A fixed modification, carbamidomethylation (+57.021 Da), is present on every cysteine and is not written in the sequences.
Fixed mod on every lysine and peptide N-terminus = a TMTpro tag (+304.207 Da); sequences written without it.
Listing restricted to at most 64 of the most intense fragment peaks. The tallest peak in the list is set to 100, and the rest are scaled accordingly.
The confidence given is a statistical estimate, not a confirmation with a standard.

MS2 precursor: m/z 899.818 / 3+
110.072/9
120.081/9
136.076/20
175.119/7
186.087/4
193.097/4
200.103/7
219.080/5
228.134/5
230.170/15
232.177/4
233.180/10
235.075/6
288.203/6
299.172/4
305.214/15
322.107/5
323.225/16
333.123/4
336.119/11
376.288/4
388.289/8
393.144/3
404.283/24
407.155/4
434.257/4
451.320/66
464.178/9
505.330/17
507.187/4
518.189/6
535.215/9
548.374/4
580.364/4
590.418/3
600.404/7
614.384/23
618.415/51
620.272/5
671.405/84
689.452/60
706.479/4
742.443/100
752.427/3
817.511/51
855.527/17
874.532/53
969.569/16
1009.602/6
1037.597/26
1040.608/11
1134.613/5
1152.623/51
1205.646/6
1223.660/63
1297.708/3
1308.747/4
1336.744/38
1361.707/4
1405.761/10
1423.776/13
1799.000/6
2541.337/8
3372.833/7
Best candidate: VTIAQGYDALSSM[Oxidation]ANIAGYK
Estimated probability: 0.99
Alternative assignments: none found
Chemical formula: C107[13C]14H195N25[15N]4O37S
Bond coverage: 18 of 19
Neutral mass: 2696.432 Da
Assigned peaks:
  451.320 y1
  614.384 y2
  671.405 y3
  742.443 y4
  855.527 y5
  969.569 y6
  1040.608 y7
  1361.707 y10
  404.283 b1
  505.330 b2
  618.415 b3
  689.452 b4
  817.511 b5
  874.532 b6
  1037.597 b7
  1152.623 b8
  1223.660 b9
  1336.744 b10
  1423.776 b11
  1297.708 y10-CH4SO
  600.404 b3-H2O
  1134.613 b8-H2O
  1205.646 b9-H2O
  1405.761 b11-H2O
  376.288 a1
  590.418 a3
  1009.602 a7
  1308.747 a10
  186.087 int. QG
  200.103 int. AQ
  219.080 int. M[Oxidation]A
  228.134 int. NI
  235.075 int. SM[Oxidation]
  299.172 int. ANI
  322.107 int. SSM[Oxidation]
  333.123 int. M[Oxidation]AN
  336.119 int. GYD
  393.144 int. SSM[Oxidation]A
  407.155 int. GYDA
  464.178 int. QGYD
  136.076 immonium Y
  305.214 cleaved tag

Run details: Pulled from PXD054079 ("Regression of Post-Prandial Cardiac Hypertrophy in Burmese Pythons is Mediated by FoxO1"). Species: Python bivittatus. Proteins were digested with trypsin. The instrument was Q Exactive HF-X. The peak lists were processed by MaxQuant, which moves fragments of known charge to their 1+ m/z.